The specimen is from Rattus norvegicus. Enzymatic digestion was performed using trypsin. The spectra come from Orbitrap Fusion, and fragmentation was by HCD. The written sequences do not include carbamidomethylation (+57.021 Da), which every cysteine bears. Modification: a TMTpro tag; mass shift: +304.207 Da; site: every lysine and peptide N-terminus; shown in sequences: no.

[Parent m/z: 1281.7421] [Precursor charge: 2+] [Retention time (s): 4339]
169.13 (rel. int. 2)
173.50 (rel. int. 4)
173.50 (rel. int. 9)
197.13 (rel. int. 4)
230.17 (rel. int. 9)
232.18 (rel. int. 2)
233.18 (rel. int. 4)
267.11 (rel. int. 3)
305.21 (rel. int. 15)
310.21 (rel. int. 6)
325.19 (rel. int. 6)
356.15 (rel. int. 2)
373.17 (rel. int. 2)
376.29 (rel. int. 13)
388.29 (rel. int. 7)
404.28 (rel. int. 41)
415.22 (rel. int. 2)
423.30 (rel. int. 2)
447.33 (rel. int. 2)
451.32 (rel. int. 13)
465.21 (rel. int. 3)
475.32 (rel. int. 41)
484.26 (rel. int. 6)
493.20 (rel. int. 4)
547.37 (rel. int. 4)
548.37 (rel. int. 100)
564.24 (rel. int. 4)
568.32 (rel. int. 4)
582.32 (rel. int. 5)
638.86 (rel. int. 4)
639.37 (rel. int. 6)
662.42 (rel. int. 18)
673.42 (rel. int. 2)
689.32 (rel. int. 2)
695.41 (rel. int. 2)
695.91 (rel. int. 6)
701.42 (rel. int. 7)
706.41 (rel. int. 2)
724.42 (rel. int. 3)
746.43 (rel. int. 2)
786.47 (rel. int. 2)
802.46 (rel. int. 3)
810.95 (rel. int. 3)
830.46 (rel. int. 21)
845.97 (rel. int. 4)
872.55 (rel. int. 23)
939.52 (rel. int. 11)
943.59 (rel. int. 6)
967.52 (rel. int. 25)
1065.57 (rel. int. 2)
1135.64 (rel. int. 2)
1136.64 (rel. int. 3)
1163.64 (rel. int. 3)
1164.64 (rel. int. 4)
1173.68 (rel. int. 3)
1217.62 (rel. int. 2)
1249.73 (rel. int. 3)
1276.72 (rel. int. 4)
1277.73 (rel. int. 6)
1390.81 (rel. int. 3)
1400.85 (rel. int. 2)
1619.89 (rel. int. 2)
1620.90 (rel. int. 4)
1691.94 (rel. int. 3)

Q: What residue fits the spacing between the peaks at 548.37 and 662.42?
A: Observed difference: 114.05. Matching residue: asparagine (N). Residue mass: 114.04.

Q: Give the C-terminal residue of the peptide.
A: Lysine, i.e. K.

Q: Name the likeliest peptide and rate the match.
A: VAPEEHPVLLTEAPLNPK
P(correct): 99%
Other candidates: none close

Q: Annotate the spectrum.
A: 169.13 is int. PV-CO; 197.13 is int. PV; 267.11 is int. EH; 305.21 is cleaved tag; 310.21 is int. PVL; 325.19 is int. PLN; 356.15 is int. PEE; 376.29 is a1; 404.28 is b1; 415.22 is int. LTEA; 423.30 is int. PVLL; 447.33 is a2; 451.32 is y1; 475.32 is b2; 493.20 is int. PEEH; 548.37 is y2; 638.86 is b9++; 639.37 is b9++ 13C; 662.42 is y3; 673.42 is a4; 689.32 is int. PEEHPV; 695.41 is b10++; 701.42 is b4; 802.46 is a5; 830.46 is b5; 845.97 is b13++; 872.55 is y5; 939.52 is a6; 943.59 is y6; 967.52 is b6; 1135.64 is a8; 1136.64 is a8 13C; 1163.64 is b8; 1164.64 is b8 13C; 1173.68 is y8; 1276.72 is b9; 1277.73 is b9 13C; 1619.89 is b12; 1620.90 is b12 13C